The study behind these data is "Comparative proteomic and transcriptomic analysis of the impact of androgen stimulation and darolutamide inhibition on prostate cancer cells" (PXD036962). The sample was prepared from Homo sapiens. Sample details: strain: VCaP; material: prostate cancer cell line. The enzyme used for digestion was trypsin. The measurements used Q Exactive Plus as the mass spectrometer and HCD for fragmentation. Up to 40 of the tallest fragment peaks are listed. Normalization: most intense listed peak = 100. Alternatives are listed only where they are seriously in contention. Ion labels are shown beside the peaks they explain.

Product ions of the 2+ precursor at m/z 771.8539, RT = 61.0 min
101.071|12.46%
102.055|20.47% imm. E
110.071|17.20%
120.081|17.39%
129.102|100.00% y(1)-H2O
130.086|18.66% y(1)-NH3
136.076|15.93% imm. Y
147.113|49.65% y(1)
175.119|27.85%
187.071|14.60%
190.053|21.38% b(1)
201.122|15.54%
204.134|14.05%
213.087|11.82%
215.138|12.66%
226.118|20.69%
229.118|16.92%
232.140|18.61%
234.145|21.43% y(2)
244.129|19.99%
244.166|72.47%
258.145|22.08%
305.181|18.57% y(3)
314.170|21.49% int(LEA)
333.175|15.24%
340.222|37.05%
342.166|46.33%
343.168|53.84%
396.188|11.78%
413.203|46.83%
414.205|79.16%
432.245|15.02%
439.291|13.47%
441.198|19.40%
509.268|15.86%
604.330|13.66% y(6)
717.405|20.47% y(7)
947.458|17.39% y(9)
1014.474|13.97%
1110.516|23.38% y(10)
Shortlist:
#1 (+42.01)-M(+15.99)DKYDDLGLEASK (almost certain)
Mods: acetylation on the N-terminus and oxidation on M1
Mass error: +0.8 ppm
Intensity explained: 35%
Backbone bonds with an ion: 8 of 12
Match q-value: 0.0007
Protein: LIM domain-containing protein 1 (LIMD1, Q9UGP4)
Location: 1-13
Protein's organism: Homo sapiens